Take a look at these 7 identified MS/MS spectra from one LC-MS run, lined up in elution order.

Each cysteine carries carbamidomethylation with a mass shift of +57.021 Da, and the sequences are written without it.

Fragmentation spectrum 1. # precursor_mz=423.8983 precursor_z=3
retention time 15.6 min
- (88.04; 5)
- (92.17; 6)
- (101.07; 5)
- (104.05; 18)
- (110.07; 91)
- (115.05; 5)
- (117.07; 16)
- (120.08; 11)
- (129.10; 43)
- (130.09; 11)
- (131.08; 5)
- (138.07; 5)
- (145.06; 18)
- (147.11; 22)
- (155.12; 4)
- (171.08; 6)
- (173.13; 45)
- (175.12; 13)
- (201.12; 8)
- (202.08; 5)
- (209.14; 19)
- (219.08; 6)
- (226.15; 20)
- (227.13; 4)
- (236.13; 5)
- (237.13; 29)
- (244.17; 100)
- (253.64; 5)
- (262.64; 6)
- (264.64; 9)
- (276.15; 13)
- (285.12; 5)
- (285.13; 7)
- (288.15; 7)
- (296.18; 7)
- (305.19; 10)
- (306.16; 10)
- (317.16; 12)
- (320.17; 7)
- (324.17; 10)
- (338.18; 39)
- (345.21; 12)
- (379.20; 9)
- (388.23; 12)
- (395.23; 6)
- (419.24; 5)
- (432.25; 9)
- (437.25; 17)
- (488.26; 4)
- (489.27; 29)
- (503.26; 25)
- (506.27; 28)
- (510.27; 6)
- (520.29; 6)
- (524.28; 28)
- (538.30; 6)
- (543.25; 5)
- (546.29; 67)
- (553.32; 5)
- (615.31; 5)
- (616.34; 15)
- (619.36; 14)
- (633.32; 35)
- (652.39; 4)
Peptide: TVHVSLSGGSTPK - very high
Calculated mass: 1268.6725 Da
Error: +0.5 ppm
Intensity explained: 77%
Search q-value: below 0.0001
Taxon: Aliivibrio salmonicida
Measured neutral mass: 1268.673 Da
Fragment matches: y1 = 147.11; y2 = 244.17; y3 = 345.21; y4 = 432.25; y5 = 489.27; y6 = 546.29; y7 = 633.32; y7^2 = 317.16; b2 = 201.12; b3 = 338.18; b4 = 437.25; b5 = 524.28; b5^2 = 262.64; y1-H2O = 129.10; y1-NH3 = 130.09; y2-H2O = 226.15; y5-H2O^2 = 236.13; y6-H2O^2 = 264.64; y7-H2O = 615.31; b3-H2O = 320.17; b4-H2O = 419.24; b5-H2O = 506.27; b5-H2O^2 = 253.64; b6-H2O = 619.36; a2 = 173.13; int GG = 115.05; int SG-CO = 117.07; int SG = 145.06; int SGG = 202.08; int VH-CO = 209.14; int VH = 237.13; int HVS-H2O = 306.16; int HVS = 324.17; Imm-H = 110.07
Apparently also in the isolation window: NGKDQIIDNVR, charge 3, m/z 424.56; its peaks: y1 = 175.12; y3 = 388.23; y4 = 503.26; b5 = 543.25; y5 = 616.34

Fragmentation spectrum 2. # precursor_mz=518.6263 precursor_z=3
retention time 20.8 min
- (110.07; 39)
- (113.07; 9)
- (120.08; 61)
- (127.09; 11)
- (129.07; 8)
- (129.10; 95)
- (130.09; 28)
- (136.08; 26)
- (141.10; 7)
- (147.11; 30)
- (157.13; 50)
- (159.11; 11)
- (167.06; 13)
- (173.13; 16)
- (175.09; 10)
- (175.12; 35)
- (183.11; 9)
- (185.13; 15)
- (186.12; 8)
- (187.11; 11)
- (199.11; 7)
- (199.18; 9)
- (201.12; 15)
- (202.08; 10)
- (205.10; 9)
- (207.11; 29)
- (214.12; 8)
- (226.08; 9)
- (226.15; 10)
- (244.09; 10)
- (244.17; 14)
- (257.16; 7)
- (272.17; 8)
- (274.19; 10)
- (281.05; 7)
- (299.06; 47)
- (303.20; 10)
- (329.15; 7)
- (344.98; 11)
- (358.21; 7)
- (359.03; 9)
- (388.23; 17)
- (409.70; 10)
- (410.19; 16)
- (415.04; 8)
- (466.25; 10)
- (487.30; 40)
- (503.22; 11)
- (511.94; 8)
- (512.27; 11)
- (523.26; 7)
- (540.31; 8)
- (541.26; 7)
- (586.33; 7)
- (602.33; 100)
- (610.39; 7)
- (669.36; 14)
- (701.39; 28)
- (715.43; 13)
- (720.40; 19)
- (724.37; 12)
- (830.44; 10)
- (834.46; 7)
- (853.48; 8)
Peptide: AIKPTVNEVDVNVR - very high
Calculated mass: 1552.8573 Da
Error: -0.2 ppm
Intensity explained: 30%
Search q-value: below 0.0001
Taxon: Aliivibrio salmonicida
Measured neutral mass: 1552.857 Da
Fragment matches: y1 = 175.12; y2 = 274.19; y3 = 388.23; y4 = 487.30; y5 = 602.33; y6 = 701.39; y7 = 830.44; b2 = 185.13; b6 = 610.39; b8 = 853.48; y2-NH3 = 257.16; a2 = 157.13; int DVN = 329.15; int PTVNE = 541.26

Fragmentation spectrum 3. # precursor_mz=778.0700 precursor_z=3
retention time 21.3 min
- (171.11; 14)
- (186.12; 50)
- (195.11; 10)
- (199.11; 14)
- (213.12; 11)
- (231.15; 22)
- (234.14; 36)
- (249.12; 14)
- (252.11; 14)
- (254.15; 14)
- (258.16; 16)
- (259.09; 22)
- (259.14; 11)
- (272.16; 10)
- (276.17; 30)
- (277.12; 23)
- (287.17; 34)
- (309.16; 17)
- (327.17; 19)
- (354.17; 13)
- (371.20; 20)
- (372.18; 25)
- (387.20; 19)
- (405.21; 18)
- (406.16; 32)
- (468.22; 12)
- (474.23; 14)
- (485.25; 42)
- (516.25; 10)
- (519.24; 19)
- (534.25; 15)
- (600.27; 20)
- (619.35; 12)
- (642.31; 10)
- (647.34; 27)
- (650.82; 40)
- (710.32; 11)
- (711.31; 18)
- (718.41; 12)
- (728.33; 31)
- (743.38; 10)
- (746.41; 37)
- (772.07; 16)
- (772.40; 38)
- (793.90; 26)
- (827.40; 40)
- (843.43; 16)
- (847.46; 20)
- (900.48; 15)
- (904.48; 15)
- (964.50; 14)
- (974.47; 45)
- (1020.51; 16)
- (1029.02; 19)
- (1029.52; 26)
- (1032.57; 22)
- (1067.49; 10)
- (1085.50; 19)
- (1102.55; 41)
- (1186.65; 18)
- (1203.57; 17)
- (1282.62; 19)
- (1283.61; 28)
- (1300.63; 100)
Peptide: KFEELVTGKPTQFVQDNHSK - very high
Calculated mass: 2331.1859 Da
Error: +1.0 ppm
Intensity explained: 89%
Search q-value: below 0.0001
Taxon: Aliivibrio salmonicida
Measured neutral mass: 2331.188 Da
Fragment matches: y2 = 234.14; y3 = 371.20; y4 = 485.25; y5 = 600.27; y6 = 728.33; y7 = 827.40; y8 = 974.47; y10 = 1203.57; y11 = 1300.63; y11^2 = 650.82; y13^2 = 743.38; y14^2 = 793.90; y15^2 = 843.43; y17^2 = 964.50; y18^2 = 1029.02; b2 = 276.17; b3 = 405.21; b4 = 534.25; b5 = 647.34; b6 = 746.41; b7 = 847.46; b8 = 904.48; b9 = 1032.57; y4-NH3 = 468.22; y6-H2O = 710.32; y6-NH3 = 711.31; y9-NH3 = 1085.50; y11-H2O = 1282.62; y11-NH3 = 1283.61; y11-NH3^2 = 642.31; y18-NH3^2 = 1020.51; b2-H2O = 258.16; b2-NH3 = 259.14; b3-H2O = 387.20; b4-H2O = 516.25; a5 = 619.35; a6 = 718.41; precursor-H2O^3 = 772.07; precursor-NH3^3 = 772.40; int PT-CO = 171.11; int GK = 186.12; int PT = 199.11; int FE-CO = 249.12; int NH = 252.11; int EE = 259.09; int FE = 277.12; int TGK = 287.17; int PTQ-H2O = 309.16; int PTQ = 327.17; int EEL-H2O = 354.17; int EEL = 372.18; int FEE = 406.16; int PTQF = 474.23; int FEEL = 519.24; y18^2+i = 1029.52

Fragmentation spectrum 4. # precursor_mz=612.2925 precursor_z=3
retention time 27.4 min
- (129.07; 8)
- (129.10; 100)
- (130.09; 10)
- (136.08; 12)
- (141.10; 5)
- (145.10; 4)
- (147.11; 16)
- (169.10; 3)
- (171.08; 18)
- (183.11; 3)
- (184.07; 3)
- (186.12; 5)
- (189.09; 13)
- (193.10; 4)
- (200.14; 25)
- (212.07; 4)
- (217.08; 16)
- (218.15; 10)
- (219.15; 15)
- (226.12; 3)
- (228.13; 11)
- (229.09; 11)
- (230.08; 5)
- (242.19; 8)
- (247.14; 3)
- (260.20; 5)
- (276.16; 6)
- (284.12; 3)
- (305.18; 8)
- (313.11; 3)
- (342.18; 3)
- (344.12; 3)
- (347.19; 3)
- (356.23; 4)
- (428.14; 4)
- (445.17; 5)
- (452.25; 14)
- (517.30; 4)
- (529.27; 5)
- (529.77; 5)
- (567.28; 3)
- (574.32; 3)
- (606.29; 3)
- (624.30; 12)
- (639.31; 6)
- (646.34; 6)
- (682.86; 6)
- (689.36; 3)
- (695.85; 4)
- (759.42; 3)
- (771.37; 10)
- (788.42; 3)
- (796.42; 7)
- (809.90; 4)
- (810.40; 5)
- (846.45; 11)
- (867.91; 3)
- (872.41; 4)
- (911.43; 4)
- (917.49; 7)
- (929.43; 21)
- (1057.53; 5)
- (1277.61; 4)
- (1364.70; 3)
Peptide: TDNNLGYKGTFGDFSAK - very high
Calculated mass: 1833.8533 Da
Error: +1.3 ppm
Intensity explained: 64%
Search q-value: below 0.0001
Taxon: Aliivibrio salmonicida
Measured neutral mass: 1833.856 Da
Fragment matches: y1 = 147.11; y2 = 218.15; y3 = 305.18; y4 = 452.25; y5 = 567.28; y6 = 624.30; y7 = 771.37; y8 = 872.41; y9 = 929.43; y10 = 1057.53; y10^2 = 529.27; y12 = 1277.61; y12^2 = 639.31; y13^2 = 695.85; y15^2 = 809.90; b2 = 217.08; b4 = 445.17; b11^2 = 606.29; y1-H2O = 129.10; y1-NH3 = 130.09; y2-H2O = 200.14; y9-H2O = 911.43; b3-H2O = 313.11; b4-NH3 = 428.14; a2 = 189.09; int NNL = 342.18; int DNN = 344.12; Imm-Y = 136.08; y10^2+i = 529.77; y15^2+i = 810.40

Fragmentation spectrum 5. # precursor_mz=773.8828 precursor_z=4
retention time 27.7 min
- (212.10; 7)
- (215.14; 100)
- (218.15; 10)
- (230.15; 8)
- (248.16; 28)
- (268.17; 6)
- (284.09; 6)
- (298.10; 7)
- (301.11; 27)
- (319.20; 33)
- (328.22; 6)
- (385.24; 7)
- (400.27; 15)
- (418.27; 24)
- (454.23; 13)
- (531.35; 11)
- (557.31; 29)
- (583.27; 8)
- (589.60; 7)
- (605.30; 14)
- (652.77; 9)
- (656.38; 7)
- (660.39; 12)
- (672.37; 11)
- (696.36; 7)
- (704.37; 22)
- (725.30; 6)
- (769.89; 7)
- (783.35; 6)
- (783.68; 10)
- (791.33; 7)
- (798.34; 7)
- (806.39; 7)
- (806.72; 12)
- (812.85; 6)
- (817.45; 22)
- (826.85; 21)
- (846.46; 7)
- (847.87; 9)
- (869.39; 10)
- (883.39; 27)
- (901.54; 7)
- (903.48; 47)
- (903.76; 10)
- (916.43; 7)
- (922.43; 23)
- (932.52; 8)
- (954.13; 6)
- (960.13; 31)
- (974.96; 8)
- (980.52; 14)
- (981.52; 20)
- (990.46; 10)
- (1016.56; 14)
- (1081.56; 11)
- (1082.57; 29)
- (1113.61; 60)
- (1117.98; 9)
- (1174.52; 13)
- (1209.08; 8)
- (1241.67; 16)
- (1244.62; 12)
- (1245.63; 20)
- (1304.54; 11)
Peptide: TIIGFGSPNKEGTHDCHGAPLGADEIVATK - very high
Calculated mass: 3091.5033 Da
Error: -0.4 ppm
Intensity explained: 55%
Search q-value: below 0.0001
Taxon: Aliivibrio salmonicida
Measured neutral mass: 3091.502 Da
Fragment matches: y2 = 248.16; y3 = 319.20; y4 = 418.27; y5 = 531.35; y6 = 660.39; y8 = 846.46; y9 = 903.48; y10 = 1016.56; y11 = 1113.61; y11^2 = 557.31; y13 = 1241.67; y15^2 = 769.89; y19^2 = 974.96; y23^2 = 1209.08; y23^3 = 806.39; y27^3 = 922.43; y28^3 = 960.13; b2 = 215.14; b3 = 328.22; b4 = 385.24; b19^2 = 990.46; y2-H2O = 230.15; int PN = 212.10; int PLG = 268.17; int CH = 298.10; int PLGAD = 454.23; int PLGADE = 583.27; y23^3+i = 806.72
Apparently also in the isolation window: NGEYTYIVNTASGR, charge 2, m/z 772.87; its peaks: b3 = 301.11; y6 = 605.30; y7 = 704.37; y8 = 817.45; y9 = 980.52; y10 = 1081.56; y11 = 1244.62

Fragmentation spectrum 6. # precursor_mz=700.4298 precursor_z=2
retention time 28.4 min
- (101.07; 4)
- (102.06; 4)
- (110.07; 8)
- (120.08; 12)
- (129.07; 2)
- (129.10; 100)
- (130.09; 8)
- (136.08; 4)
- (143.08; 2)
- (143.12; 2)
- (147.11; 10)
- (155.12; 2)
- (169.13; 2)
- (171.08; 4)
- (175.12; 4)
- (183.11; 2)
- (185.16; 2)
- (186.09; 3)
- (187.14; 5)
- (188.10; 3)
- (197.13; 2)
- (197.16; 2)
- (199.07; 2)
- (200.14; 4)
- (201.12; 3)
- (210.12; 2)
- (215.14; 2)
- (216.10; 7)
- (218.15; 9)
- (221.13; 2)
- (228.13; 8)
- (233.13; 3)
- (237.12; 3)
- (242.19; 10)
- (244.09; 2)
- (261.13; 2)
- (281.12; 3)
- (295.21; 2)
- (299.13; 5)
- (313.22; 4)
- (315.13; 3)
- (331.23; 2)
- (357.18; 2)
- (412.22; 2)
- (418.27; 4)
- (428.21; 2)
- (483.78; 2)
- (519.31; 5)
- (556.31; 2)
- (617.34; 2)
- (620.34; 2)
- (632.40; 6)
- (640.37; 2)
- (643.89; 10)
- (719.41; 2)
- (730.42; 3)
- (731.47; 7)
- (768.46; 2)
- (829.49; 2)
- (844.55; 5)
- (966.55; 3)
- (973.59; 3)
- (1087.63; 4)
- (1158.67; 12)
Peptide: IKANEIVLTSLAK - very high
Calculated mass: 1398.8446 Da
Error: +0.3 ppm
Intensity explained: 64%
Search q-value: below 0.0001
Taxon: Aliivibrio salmonicida
Measured neutral mass: 1398.845 Da
Fragment matches: y1 = 147.11; y2 = 218.15; y3 = 331.23; y4 = 418.27; y5 = 519.31; y6 = 632.40; y7 = 731.47; y8 = 844.55; y9 = 973.59; y10 = 1087.63; y11 = 1158.67; y12^2 = 643.89; b2 = 242.19; b3 = 313.22; b5 = 556.31; b7 = 768.46; y1-H2O = 129.10; y1-NH3 = 130.09; y2-H2O = 200.14; y2-NH3 = 201.12; b3-H2O = 295.21; int ANE = 315.13; int NEI = 357.18; int ANEI = 428.21; Imm-E = 102.06
Apparently also in the isolation window: NTTIPTKADQTFSTAEDNQSAVTIHVLQGERK, charge 5, m/z 700.96; its peaks: b2 = 216.10; y5 = 617.34; y6 = 730.42; y7 = 829.49; y8 = 966.55

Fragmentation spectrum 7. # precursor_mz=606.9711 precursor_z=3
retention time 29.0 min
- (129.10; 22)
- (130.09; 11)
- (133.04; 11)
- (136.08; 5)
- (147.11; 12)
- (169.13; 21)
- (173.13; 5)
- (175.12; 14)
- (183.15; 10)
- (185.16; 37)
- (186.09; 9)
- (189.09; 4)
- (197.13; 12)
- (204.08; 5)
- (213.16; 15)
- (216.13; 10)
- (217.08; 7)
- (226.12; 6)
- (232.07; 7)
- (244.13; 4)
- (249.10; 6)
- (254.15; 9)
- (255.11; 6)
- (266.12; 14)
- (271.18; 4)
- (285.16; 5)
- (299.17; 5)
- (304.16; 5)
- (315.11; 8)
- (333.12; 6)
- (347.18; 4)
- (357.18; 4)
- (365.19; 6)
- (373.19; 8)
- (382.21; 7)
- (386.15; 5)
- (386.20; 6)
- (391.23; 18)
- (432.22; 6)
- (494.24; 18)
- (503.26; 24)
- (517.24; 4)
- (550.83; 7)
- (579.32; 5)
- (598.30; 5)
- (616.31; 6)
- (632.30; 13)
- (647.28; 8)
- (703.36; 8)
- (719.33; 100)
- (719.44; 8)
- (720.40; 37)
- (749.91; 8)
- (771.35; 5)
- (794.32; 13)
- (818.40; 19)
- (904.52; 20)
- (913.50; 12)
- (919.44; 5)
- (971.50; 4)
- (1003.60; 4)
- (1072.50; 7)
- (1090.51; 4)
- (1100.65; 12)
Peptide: VLCATALGNTVSEAQER - very high
Calculated mass: 1817.8942 Da
Error: -1.5 ppm
Intensity explained: 45%
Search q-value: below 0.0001
Taxon: Aliivibrio salmonicida
Measured neutral mass: 1817.891 Da
Fragment matches: y1 = 175.12; y2 = 304.16; y3 = 432.22; y4 = 503.26; y5 = 632.30; y6 = 719.33; y7 = 818.40; y8 = 919.44; y9^2 = 517.24; y10 = 1090.51; b2 = 213.16; b3 = 373.19; b6 = 616.31; y10-H2O = 1072.50; b6-H2O = 598.30; a2 = 185.16; int ATA-H2O = 226.12; int ATA = 244.13; int LGN = 285.16; int CAT-H2O = 315.11; int CAT = 333.12; int LGNT = 386.20; Imm-C(cam) = 133.04
Apparently also in the isolation window: HQVEILPVGQISKPFK, charge 3, m/z 607.35; its peaks: y1 = 147.11; b2 = 266.12; b3 = 365.19; y3 = 391.23; b4 = 494.24; y6 = 719.44; b6 = 720.40; y8 = 904.52; y9 = 1003.60; y10 = 1100.65

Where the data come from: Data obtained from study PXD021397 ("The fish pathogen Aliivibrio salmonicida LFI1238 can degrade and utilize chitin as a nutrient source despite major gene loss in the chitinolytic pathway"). Sample from Aliivibrio salmonicida LFI1238. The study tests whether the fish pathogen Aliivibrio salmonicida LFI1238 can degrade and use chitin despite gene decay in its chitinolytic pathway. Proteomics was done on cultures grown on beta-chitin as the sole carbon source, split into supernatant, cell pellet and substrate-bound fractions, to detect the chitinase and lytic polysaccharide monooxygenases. Sample conditions: strain: LFI1238; medium: minimal medium with 1% beta-chitin as sole carbon source; time: mid-exponential phase. The protein sample was treated with trypsin for digestion. Run on Q Exactive, fragmented with HCD.